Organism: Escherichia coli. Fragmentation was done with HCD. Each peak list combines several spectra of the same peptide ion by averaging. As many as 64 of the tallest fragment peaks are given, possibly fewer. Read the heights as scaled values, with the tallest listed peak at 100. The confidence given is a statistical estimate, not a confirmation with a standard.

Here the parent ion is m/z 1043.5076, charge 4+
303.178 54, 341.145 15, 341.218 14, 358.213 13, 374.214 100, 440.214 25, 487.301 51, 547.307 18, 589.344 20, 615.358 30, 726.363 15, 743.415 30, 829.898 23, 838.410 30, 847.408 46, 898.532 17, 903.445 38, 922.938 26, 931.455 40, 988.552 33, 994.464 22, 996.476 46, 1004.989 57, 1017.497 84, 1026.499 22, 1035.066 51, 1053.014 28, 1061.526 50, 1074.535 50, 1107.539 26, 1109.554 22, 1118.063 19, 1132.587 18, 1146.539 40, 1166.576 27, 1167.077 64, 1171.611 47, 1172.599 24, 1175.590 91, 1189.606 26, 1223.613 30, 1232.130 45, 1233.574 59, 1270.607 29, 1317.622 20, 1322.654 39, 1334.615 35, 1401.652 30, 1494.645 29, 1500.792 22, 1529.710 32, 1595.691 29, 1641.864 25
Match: QVASHINEETGRQPQWFILDLLTC[Carbamidomethyl]TSENC[Carbamidomethyl]QQLAQR [almost certain]
Explained intensity: 64%; Backbone bonds with an ion: 21 of 34; Protein match: Uncharacterized oxidoreductase YciK (yciK, P31808); Position in protein: 51-85
Fragment annotation:
* 303.178 = y2
* 374.214 = y3
* 487.301 = y4
* 615.358 = y5
* 743.415 = y6
* 903.445 = y7
* 1017.497 = y8
* 1146.539 = y9
* 1233.574 = y10
* 1334.615 = y11
* 1494.645 = y12
* 1595.691 = y13
* 440.214 = b8²⁺
* 1322.654 = b12
* 838.410 = b15²⁺
* 931.455 = b16²⁺
* 1004.989 = b17²⁺
* 1061.526 = b18²⁺
* 1118.063 = b19²⁺
* 1175.590 = b20²⁺
* 1232.130 = b21²⁺
* 829.898 = b15-NH3²⁺
* 922.938 = b16-NH3²⁺
* 996.476 = b17-NH3²⁺
* 1053.014 = b18-NH3²⁺
* 1167.077 = b20-NH3²⁺
* 1223.613 = b21-NH3²⁺